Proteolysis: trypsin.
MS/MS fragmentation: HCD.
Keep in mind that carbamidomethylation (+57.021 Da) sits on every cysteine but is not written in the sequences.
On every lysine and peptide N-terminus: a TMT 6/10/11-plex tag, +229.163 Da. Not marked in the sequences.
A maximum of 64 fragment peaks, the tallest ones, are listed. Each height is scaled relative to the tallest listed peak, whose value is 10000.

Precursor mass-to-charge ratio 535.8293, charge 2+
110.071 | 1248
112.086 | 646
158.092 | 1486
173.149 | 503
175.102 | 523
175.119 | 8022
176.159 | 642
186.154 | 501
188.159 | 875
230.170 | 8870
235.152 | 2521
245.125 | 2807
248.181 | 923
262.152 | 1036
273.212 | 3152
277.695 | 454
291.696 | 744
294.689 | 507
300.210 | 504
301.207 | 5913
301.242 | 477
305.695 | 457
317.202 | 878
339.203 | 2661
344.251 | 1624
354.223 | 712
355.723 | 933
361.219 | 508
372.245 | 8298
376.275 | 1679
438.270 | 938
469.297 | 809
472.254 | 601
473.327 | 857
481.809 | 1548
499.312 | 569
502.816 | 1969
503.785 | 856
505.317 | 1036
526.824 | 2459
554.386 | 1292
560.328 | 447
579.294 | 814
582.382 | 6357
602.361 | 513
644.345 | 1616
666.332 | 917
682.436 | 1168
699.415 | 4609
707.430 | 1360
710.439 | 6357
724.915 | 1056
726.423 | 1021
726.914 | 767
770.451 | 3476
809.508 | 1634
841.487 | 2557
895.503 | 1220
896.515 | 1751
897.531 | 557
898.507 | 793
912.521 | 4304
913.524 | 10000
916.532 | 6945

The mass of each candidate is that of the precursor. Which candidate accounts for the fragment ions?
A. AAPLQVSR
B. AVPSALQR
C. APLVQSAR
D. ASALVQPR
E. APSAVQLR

The answer is A. b and y ions matched: 12 for A, 3 for B, 3 for C, 3 for D and 3 for E.

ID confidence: 0.99
Ion assignments:
- immonium R-NH3, 112.086
- y1-NH3+, 158.092
- y1+, 175.119
- tag ion, 230.170
- y2-NH3+, 245.125
- y2+, 262.152
- a1+, 273.212
- b1+, 301.207
- PLQ internal, 339.203
- a2+, 344.251
- y3+, 361.219
- b2+, 372.245
- PLQV internal, 438.270
- b3+, 469.297
- y4-NH3+, 472.254
- precursor-H2O++, 526.824
- a4+, 554.386
- b4+, 582.382
- y5+, 602.361
- y6+, 699.415
- b5+, 710.439
- y7+, 770.451
- b6+, 809.508